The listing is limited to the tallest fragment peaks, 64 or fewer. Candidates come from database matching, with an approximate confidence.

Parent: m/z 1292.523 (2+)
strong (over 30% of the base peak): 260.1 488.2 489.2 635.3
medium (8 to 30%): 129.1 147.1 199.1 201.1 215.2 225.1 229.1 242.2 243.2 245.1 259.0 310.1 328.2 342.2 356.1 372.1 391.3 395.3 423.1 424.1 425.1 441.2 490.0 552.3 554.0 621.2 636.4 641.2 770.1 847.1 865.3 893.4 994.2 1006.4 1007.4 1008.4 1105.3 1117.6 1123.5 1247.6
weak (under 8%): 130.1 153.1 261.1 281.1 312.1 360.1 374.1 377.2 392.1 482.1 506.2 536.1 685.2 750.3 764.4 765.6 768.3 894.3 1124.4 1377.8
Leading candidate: ELS(+79.97)EES(+79.97)EDEELQLEEFPMLK
Confidence in the match: 0.99
Modified residues: phosphorylation on S3 and phosphorylation on S6; Formula: C104H164N22O48P2S; Calculated mass: 2583.0264 Da; Explained intensity: 43%; Bonds covered: 9 of 19; Protein match: DnaJ homolog subfamily C member 2 (Dnajc2, P54103); Location: 58-77; Neutral mass: 2583.031 Da; Order not fixed by the main ion series: E1-E10, L11-Q12
Interpreted peaks:
- y4+, 488.2
- y5+, 635.3
- y4+ iso1, 489.2
- y2+, 260.1
- y2-H2O+, 242.2
- y8+, 1006.4
- y1-H2O+, 129.1
- y7+, 893.4
- y1+, 147.1
- b4-H3PO4+, 441.2
- y10+, 1247.6
- b2-H2O+, 225.1
- a2+, 215.2
- y3+, 391.3
- y5+ iso1, 636.4
- y6+, 764.4
- y3-NH3+, 374.1
- y7+ iso1, 894.3
- b3-H3PO4+, 312.1

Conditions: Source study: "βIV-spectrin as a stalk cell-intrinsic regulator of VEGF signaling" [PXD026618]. Organism(s): Mus musculus. Sample details: material: endothelial cells; extract: phosphopeptide enrichment, TiO2. Instrument used: Orbitrap Fusion Lumos. Low-resolution MS/MS; allow 0.5 m/z on fragment masses.